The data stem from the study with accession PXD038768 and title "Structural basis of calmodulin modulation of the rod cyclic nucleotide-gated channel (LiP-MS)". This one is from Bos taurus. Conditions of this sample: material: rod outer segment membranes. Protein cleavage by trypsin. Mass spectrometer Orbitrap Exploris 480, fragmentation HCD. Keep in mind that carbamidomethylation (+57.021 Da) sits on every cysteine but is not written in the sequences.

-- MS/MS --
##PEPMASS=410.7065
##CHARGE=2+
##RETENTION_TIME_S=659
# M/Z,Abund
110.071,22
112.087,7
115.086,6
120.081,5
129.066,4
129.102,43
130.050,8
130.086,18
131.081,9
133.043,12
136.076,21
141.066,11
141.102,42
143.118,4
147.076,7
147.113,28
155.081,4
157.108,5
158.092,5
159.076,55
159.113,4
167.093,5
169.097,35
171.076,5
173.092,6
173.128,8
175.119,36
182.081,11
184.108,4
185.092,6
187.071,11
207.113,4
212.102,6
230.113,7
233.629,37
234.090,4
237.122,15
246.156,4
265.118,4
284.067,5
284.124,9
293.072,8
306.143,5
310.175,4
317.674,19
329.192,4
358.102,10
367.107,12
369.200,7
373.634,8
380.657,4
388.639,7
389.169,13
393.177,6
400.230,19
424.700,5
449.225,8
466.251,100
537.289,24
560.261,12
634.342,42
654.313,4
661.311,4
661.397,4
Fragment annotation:
y1+ 175.12
y3+ 369.20
y4+ 466.25
y4++ 233.63
y5+ 537.29
y6+ 634.34
y6++ 317.67
b2+ 187.07
b3+ 284.12
y1-H2O+ 157.11
y1-NH3+ 158.09
y4-NH3+ 449.23
a2+ 159.08
internal AP-CO 141.10
internal PG 155.08
internal AP 169.10
imm H 110.07
imm R-NH3 112.09
Assignment: DAPAPGHR, probability 0.98
Modified residues: none; Calculated monoisotopic mass: 819.3987 Da; Cleavages seen: 5 of 7; Observed mass: 819.398 Da; Order not fixed by the main ion series: D1-A2, G6-H7